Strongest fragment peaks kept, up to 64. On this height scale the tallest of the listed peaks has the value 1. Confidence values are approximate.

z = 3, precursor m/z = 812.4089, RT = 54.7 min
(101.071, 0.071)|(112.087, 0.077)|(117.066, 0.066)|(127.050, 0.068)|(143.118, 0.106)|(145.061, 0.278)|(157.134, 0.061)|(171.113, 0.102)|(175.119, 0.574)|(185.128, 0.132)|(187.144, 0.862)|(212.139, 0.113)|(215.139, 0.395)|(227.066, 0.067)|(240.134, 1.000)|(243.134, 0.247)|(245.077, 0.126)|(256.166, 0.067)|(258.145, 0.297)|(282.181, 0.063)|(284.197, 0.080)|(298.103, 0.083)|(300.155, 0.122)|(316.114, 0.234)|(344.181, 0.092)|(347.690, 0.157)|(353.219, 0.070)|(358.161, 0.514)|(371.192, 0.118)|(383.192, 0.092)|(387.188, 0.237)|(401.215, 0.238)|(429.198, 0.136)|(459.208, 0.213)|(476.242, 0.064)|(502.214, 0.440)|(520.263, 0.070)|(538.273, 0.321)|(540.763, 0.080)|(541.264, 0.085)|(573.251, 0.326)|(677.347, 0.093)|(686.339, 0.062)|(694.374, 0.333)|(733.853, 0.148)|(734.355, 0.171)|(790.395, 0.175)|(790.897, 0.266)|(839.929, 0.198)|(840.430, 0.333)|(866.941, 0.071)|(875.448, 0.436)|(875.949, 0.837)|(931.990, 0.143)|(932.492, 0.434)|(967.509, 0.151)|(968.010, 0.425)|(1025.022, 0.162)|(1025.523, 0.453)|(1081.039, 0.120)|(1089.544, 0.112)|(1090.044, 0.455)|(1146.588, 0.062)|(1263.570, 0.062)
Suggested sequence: [Carbamyl]-TIEDAIAVLSVAEEAADRHPER - 99%
Modifications: carbamylation on the N-terminus
Monoisotopic mass: 2434.2088 Da
Precursor mass error: -1.6 ppm
Intensity explained: 76%
Residues the ladder does not order: S10-E13, A15-D17, P20-E21
Fragment matches:
mz,ion
175.119,y1
401.215,y3
538.273,y4
694.374,y5
347.690,y5 2+
476.242,y8 2+
540.763,y9 2+
733.853,y13 2+
790.395,y14 2+
839.929,y15 2+
875.448,y16 2+
931.990,y17 2+
967.509,y18 2+
1025.022,y19 2+
1089.544,y20 2+
145.061,b1
258.145,b2
387.188,b3
502.214,b4
573.251,b5
686.339,b6
520.263,y4-H2O
677.347,y5-NH3
1263.570,y11-NH3
866.941,y16-NH3 2+
1081.039,y20-NH3 2+
240.134,b2-H2O
117.066,a1
143.118,int AV-CO
157.134,int AI-CO
171.113,int AV
185.128,int AI
215.139,int IE-CO
227.066,int ED-H2O
243.134,int IE
245.077,int ED
256.166,int AIA
284.197,int IAV
298.103,int EDA-H2O
300.155,int DAI
316.114,int EDA
358.161,int IED
371.192,int DAIA
429.198,int IEDA
112.087,R-NH3 immonium
541.264,y9 2+ iso1
734.355,y13 2+ iso1
790.897,y14 2+ iso1
840.430,y15 2+ iso1
875.949,y16 2+ iso1

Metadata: The material is from Homo sapiens. FASP tryptic digestion, TMT-10plex labelling, pooled and separated by HiRIEF isoelectric focusing (IPG strips), fractions run on nano C18 LC with Q Exactive, HCD MS/MS top 5. Conditions of this sample: strain: U1810; material: lung cancer cell line cells; time: 32 h after transfection; method: TMT-10plex, HiRIEF, Q Exactive. Digestion enzyme: trypsin. Precursors were fragmented using HCD.